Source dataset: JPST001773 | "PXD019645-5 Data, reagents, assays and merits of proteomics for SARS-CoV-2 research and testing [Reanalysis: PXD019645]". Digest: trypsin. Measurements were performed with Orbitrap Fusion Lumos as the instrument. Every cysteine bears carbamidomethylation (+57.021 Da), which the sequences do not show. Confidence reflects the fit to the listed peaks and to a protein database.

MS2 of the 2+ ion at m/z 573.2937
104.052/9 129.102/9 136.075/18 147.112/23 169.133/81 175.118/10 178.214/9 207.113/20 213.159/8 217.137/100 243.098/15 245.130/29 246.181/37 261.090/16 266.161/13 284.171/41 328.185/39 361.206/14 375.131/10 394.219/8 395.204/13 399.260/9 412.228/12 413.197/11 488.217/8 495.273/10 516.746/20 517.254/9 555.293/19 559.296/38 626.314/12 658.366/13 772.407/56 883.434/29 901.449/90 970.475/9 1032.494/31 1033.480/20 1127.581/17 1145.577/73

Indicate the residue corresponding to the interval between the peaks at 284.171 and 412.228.
Spacing 128.057 -> glutamine (Q), residue mass 128.059.

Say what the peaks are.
{"Imm-M": 104.05, "y1-H2O": 129.10, "y1": 147.11, "a2": 217.14, "b2": 245.13, "int(ME)": 261.09, "y2-H2O": 266.16, "y2": 284.17, "int(MEN)": 375.13, "y3-H2O": 394.22, "y3-NH3": 395.20, "y3": 412.23, "b4": 488.22, "y8^2": 516.75, "y4": 559.30, "y5": 658.37, "y6": 772.41, "y7-H2O": 883.43, "y7": 901.45, "y8": 1032.49, "p": 1145.58}

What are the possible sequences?
1) IMENVFQHK [near certain, 99%]